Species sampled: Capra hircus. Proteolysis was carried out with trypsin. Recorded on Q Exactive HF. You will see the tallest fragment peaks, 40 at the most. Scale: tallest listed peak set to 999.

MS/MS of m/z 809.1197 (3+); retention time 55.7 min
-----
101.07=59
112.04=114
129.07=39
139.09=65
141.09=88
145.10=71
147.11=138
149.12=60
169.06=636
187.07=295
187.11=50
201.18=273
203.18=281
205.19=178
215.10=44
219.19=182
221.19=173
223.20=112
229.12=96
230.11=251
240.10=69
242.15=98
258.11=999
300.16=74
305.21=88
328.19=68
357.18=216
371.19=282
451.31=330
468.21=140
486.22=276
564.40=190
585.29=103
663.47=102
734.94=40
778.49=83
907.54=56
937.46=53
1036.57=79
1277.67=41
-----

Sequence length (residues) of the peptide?
Length: 16 residues.

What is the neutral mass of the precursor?
2424.337 Da, calculated as (m/z − 1.00728) × 3.

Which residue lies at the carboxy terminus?
The residue is lysine (K).

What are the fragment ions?
451.31 = y1, 564.40 = y2, 663.47 = y3, 778.49 = y4, 907.54 = y5, 1036.57 = y6, 734.94 = y7 2+, 187.07 = b2, 258.11 = b3, 371.19 = b4, 486.22 = b5, 585.29 = b6, 169.06 = b2-H2O, 240.10 = b3-H2O, 468.21 = b5-H2O, 230.11 = a3, 129.07 = internal-GA, 187.11 = internal-DV-CO, 215.10 = internal-DV, 229.12 = internal-LD, 242.15 = internal-LQ, 300.16 = internal-ALD, 328.19 = internal-LDV, 357.18 = internal-GALD, 101.07 = Q immonium

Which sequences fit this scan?
(+42.01)-SGALDVLQMK(+304.21)EEDVLK(+304.21)
Probability: 99%
Competing matches: none

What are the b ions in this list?
b2, b3, b4, b5 and b6.

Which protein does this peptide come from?
Small ribosomal subunit protein uS2 (RPSA, E7BKH6), residues 2 to 17; it is shared, with other genes numbering 2.